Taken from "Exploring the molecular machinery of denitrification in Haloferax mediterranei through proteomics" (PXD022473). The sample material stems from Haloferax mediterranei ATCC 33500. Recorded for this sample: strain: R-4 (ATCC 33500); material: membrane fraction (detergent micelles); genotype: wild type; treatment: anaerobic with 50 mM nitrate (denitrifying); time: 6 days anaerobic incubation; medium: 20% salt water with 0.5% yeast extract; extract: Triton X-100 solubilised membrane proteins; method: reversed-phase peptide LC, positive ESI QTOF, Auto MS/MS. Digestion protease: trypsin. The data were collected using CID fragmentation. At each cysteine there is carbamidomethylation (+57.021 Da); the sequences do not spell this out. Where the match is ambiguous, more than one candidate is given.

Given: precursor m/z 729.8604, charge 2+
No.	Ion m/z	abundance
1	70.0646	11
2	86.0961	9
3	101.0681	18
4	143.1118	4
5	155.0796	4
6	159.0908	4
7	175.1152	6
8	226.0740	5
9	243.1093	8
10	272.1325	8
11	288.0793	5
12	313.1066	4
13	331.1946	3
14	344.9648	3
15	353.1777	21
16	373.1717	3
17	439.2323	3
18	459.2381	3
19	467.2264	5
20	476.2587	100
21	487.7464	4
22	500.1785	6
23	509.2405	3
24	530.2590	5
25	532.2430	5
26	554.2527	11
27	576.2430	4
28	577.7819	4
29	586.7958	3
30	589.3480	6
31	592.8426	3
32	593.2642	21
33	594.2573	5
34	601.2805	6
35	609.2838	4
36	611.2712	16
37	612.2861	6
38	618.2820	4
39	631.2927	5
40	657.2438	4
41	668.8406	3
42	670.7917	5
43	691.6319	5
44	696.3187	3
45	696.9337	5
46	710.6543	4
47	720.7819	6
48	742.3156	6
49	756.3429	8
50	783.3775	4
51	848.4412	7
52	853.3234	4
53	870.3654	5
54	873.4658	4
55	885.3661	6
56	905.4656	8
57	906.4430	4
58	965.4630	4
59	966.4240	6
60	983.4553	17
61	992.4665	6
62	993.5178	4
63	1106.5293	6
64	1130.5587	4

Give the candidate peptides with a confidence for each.
1. (-17.03)-QIQNSGMQIPGFR (0.99)

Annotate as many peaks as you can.
70.0646 imm(P); 86.0961 imm(L/I); 155.0796 internal PG; 175.1152 y(1); 243.1093 internal QN; 353.1777 b(3); 459.2381 y(4)-NH3; 467.2264 b(4); 476.2587 y(4); 487.7464 y(9)-H2O 2+; 554.2527 b(5); 589.3480 y(5); 593.2642 b(6)-H2O; 594.2573 b(6)-NH3; 609.2838 y(11)-NH3 2+; 611.2712 b(6); 742.3156 b(7); 848.4412 y(7); 870.3654 b(8); 905.4656 y(8); 965.4630 b(9)-H2O; 966.4240 b(9)-NH3; 983.4553 b(9); 1106.5293 y(10)